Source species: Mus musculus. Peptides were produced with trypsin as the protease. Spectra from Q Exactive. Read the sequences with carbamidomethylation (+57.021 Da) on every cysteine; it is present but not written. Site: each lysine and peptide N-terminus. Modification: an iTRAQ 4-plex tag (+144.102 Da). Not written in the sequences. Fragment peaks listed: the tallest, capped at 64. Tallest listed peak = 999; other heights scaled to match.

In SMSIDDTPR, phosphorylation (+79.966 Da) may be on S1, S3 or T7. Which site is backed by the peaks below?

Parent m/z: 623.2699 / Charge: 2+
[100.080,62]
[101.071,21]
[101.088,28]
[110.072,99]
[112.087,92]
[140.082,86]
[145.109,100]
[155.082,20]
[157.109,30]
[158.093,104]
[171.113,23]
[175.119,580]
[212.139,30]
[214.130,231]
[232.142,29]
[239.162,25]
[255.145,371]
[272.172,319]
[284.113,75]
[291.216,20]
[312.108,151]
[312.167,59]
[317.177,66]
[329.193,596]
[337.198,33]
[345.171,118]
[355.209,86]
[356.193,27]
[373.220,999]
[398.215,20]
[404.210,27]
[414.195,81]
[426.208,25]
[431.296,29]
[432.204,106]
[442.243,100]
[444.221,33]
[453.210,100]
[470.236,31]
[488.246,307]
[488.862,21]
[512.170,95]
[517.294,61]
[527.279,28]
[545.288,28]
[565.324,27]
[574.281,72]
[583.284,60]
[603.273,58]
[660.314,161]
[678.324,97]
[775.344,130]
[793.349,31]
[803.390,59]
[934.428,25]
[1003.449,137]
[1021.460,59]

On the basis of b1 at 312.108, y7 at 803.390 and y8 at 934.428, the site that fits is S1, not S3. Checked against b1 at 312.108, y3 at 373.220 and y4 at 488.246: S1 fits, no fit for T7. The modification is on S1: S[Phospho]MSIDDTPR.

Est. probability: 99%
Peak labels:
R-NH3 immonium	112.09
tag ion	145.11
y1-H2O	157.11
y1-NH3	158.09
y1	175.12
y2-NH3	255.15
y2	272.17
a1	284.11
b1	312.11
b2-H3PO4	345.17
y3-H2O	355.21
y3-NH3	356.19
y3	373.22
b3-H3PO4	432.20
y4-H2O	470.24
y4	488.25
b3-H2O	512.17
b4-H3PO4	545.29
precursor-H3PO4^2	574.28
y5	603.27
b5-H3PO4	660.31
b6-H3PO4	775.34
y7	803.39
y8	934.43